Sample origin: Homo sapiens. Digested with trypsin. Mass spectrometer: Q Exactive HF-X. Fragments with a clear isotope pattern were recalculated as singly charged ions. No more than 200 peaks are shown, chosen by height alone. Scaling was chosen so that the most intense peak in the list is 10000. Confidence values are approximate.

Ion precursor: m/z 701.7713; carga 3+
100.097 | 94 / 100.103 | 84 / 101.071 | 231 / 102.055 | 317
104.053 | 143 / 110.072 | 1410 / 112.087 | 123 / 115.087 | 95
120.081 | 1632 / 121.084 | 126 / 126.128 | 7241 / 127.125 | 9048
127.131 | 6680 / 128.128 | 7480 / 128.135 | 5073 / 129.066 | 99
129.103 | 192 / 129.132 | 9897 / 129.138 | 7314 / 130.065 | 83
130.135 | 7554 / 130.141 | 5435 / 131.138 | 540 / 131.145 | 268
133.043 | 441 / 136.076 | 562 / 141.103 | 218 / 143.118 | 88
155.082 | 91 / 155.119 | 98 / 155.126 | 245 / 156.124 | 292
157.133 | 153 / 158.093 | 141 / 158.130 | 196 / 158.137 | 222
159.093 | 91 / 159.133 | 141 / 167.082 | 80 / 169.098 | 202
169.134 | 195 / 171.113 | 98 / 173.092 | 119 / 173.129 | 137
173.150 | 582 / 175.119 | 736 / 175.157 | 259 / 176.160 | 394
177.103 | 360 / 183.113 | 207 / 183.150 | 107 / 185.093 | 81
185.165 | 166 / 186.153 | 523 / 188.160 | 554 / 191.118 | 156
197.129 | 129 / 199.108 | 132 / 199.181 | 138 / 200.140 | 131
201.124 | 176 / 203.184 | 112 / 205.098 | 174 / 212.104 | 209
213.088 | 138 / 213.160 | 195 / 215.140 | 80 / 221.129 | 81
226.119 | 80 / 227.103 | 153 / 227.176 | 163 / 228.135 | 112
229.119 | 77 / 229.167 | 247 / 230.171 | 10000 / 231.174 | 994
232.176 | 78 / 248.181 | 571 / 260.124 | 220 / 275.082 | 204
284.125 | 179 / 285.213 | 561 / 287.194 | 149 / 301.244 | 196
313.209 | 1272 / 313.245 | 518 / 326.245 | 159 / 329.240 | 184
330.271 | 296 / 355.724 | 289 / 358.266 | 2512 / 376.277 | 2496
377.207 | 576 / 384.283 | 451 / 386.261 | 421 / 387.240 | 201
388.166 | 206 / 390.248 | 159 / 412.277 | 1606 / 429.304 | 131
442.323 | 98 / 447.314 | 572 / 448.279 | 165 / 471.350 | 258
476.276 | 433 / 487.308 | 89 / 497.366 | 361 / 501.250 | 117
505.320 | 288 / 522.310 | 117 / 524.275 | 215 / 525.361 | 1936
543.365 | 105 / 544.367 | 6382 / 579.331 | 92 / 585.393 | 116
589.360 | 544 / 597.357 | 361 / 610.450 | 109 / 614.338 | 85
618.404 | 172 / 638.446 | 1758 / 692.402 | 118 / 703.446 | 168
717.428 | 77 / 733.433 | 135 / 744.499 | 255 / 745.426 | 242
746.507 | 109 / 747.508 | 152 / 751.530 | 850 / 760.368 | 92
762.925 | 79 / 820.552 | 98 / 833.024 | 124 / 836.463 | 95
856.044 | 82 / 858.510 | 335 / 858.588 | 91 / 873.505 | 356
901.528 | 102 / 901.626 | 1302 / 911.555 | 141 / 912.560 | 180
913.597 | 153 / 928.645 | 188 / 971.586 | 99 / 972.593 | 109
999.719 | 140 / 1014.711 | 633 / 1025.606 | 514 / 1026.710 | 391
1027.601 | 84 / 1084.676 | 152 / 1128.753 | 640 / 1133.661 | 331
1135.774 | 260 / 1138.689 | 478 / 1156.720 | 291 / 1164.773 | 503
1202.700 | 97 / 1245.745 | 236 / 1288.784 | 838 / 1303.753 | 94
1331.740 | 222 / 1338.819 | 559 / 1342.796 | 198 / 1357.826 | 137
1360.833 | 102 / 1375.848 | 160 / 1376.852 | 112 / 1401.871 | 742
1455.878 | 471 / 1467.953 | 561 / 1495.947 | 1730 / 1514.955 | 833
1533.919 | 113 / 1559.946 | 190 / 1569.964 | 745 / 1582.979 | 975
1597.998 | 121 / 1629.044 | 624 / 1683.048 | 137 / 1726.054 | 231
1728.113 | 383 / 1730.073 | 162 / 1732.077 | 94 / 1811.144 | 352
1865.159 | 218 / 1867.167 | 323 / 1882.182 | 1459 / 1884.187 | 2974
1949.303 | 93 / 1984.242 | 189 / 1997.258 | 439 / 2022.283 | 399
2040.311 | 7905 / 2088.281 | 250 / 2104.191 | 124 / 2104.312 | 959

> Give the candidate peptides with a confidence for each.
{"[+229.1629]-M[+15.9949]VILLC[+57.0215]NLK[+229.1629]PAK[+229.1629]": 0.99}

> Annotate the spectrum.
cleaved tag at 230.171; tag reporter at 129.132; tag reporter at 127.125; tag reporter at 130.135; tag reporter at 128.128; tag reporter at 129.138; tag reporter at 126.128; tag reporter at 127.131; y3 at 544.367; tag reporter at 130.141; tag reporter at 128.135; y1-H2O at 358.266; y1 at 376.277; b3-CH4SO at 525.361; b4-CH4SO at 638.446; b9-CH4SO at 1495.947; b2-CH4SO at 412.277; y4 at 901.626; cleaved tag isotope at 231.174; b5-CH4SO at 751.530; y7 at 1288.784; y9 at 1514.955; y8 at 1401.871; y6 at 1128.753; y5 at 1014.711; b1 at 377.207; y2 at 447.314; b3 at 589.360; tag reporter at 131.138; b7-CH4SO at 1025.606; b8-CH4SO at 1138.689; C(cam) immonium at 133.043; b2 at 476.276; tag reporter at 131.145; internal-C[+57.0215]NLK[+229.1629] at 745.426; internal-LC[+57.0215]N at 388.166; b9 at 1559.946; a2 at 448.279; internal-VIL at 326.245; M immonium at 104.053; b6-CH4SO at 911.555; y2-H2O at 429.304; internal-LLC[+57.0215]N at 501.250; internal-NLK[+229.1629] at 585.393; cleaved tag 2nd isotope at 232.176

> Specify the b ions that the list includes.
b1, b2, b3 and b9.

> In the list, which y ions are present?
y1, y2, y3, y4, y5, y6, y7, y8 and y9.